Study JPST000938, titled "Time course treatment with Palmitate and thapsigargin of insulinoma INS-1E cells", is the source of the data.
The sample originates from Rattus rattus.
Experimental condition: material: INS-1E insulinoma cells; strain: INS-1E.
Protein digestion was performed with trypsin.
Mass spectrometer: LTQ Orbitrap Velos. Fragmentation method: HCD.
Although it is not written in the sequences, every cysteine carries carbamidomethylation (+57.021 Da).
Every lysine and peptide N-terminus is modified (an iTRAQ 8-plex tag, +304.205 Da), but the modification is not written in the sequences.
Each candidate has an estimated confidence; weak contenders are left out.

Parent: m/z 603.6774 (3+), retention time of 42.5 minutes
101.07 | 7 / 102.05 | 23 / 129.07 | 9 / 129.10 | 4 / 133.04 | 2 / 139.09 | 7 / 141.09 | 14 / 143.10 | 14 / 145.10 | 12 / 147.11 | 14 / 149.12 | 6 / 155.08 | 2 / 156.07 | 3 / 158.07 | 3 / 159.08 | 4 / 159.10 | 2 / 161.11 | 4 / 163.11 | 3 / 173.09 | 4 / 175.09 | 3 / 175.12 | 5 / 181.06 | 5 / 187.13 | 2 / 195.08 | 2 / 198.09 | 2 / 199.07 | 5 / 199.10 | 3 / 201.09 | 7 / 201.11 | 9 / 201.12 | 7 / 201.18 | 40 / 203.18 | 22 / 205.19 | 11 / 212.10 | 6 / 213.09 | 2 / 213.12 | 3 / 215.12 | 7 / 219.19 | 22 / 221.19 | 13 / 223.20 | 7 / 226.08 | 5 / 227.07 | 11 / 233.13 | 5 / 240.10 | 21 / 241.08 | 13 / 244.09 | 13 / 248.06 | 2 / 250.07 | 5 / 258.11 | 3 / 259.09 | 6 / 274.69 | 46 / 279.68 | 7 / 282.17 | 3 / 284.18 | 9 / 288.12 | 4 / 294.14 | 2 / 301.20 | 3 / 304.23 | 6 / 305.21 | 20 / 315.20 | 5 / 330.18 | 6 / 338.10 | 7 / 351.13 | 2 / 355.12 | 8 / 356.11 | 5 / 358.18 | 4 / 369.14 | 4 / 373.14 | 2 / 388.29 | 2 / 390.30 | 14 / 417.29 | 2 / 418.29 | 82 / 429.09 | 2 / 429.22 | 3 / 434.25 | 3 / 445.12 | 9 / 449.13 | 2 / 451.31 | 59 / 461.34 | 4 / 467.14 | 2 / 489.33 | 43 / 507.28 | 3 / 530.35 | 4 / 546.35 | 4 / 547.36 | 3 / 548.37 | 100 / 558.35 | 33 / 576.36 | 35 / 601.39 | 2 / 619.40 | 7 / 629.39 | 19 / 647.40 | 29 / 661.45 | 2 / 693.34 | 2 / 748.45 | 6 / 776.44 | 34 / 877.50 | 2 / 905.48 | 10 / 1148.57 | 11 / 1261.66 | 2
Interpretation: LASAEEQDLPK
Posterior probability: 0.99
Modified residues: only the fixed ones; Monoisotopic mass: 1808.0141 Da; Matched intensity: 62%; Cleavages seen: 9 of 10; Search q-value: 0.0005; From protein: Phosphoacetylglucosamine mutase (Pgm3, A6I1U8)
Peaks accounted for:
m/z 101.07: imm Q
m/z 102.05: imm E
m/z 159.08: internal AS
m/z 173.09: internal AE-CO
m/z 201.09: internal AE
m/z 240.10: internal EQ-H2O
m/z 241.08: internal EE-H2O
m/z 244.09: internal QD
m/z 258.11: internal EQ
m/z 259.09: internal EE
m/z 274.69: y_2²⁺
m/z 288.12: internal SAE
m/z 305.21: whole tag
m/z 355.12: internal EQD-H2O
m/z 373.14: internal EQD
m/z 390.30: a_1
m/z 418.29: b_1
m/z 451.31: y_1
m/z 461.34: a_2
m/z 489.33: b_2
m/z 530.35: y_2-H2O
m/z 548.37: y_2
m/z 558.35: b_3-H2O
m/z 576.36: b_3
m/z 619.40: a_4
m/z 629.39: b_4-H2O
m/z 647.40: b_4
m/z 661.45: y_3
m/z 748.45: a_5
m/z 776.44: b_5
m/z 877.50: a_6
m/z 905.48: b_6
m/z 1148.57: b_8